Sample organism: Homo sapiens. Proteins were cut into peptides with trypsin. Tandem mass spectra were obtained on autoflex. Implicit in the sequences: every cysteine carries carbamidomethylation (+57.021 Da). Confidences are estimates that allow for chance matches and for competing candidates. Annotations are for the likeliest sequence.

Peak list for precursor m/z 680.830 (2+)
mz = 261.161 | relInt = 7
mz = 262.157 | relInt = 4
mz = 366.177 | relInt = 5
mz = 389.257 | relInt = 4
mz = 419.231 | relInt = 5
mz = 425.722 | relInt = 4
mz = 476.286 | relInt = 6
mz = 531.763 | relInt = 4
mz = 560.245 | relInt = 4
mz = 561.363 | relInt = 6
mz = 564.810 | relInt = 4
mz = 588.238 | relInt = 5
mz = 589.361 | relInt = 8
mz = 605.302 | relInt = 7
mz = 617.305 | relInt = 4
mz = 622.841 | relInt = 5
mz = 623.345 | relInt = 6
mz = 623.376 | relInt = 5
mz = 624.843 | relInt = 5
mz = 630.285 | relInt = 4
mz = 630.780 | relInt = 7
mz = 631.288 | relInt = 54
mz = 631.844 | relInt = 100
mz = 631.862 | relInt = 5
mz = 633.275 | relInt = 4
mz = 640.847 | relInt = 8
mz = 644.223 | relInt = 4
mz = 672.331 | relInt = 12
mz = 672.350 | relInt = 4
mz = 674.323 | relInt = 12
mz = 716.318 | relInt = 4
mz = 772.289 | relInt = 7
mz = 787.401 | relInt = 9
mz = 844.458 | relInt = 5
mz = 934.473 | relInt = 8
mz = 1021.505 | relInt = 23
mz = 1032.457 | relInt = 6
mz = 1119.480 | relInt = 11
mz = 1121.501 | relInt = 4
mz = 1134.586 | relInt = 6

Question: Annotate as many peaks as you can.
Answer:
- y2, 261.161
- y4, 419.231
- b4, 476.286
- y9(2+), 560.245
- b5, 589.361
- y5, 605.302
- parent-98(2+), 631.844
- parent-17(2+), 672.331
- y6-98, 674.323
- y6, 772.289
- y7-98, 787.401
- b7-98, 844.458
- y8-98, 934.473
- y9-98, 1021.505
- y8, 1032.457
- y9, 1119.480
- y10-98, 1134.586

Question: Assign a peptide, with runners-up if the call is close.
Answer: KLSFLS[+79.9663]WGTNK, probability 99%

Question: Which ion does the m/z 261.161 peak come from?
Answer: The peak at m/z 261.161 is y2: the last 2 residues (NK), charge 1+.

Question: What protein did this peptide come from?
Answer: Putative rhophilin-2-like protein RHPN2P1 (RHPN2P1, A8MT19), residues 534 to 544; the same sequence is also encoded elsewhere (other genes: 1).

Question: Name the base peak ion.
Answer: You are looking at parent-98(2+) at m/z 631.844, which corresponds to the whole peptide after loss of phosphoric acid.